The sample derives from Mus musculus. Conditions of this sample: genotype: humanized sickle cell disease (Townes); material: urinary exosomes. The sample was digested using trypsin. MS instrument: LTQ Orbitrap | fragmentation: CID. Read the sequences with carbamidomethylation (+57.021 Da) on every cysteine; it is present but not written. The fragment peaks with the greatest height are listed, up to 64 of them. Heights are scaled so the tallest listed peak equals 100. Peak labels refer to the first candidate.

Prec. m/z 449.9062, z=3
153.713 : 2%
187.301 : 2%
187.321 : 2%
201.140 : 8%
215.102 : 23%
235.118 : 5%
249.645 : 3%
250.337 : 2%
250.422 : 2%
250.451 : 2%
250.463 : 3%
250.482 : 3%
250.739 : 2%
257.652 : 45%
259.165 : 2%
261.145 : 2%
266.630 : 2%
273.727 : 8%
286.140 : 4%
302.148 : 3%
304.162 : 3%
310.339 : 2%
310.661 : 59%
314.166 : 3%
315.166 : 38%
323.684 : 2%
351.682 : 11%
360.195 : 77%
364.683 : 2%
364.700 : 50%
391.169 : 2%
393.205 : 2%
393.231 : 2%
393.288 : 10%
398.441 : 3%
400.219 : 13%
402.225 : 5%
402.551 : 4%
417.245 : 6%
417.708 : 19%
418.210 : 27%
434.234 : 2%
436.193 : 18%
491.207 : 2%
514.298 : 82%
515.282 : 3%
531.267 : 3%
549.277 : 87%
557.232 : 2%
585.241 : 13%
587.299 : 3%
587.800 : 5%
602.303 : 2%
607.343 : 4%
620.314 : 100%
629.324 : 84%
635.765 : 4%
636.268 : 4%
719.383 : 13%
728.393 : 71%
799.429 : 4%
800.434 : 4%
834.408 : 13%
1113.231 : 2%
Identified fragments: {"int(VD)": 215.102, "b2": 235.118, "y4++": 257.652, "b5-NH3++": 266.630, "int(AVD)": 286.140, "b6-NH3++": 302.148, "y2": 304.162, "b6++": 310.661, "y5++": 315.166, "b7-NH3++": 351.682, "b7++": 360.195, "y6++": 364.700, "y7++": 400.219, "y3": 417.245, "b8++": 417.708, "b4": 436.193, "y4": 514.298, "b5-H2O": 531.267, "b5": 549.277, "b11++": 587.299, "b6-H2O": 602.303, "b6": 620.314, "y5": 629.324, "b7": 719.383, "y6": 728.393, "y7": 799.429, "b8": 834.408}
Matches:
1) HPSNIAVDPIER, confident, 99%
Modifications: none
Calculated monoisotopic mass: 1346.6943 Da
Precursor error: +1.9 ppm
Source protein: Pro-epidermal growth factor (Egf, P01132)
Protein's organism: Mus musculus
Neutral mass: 1346.697 Da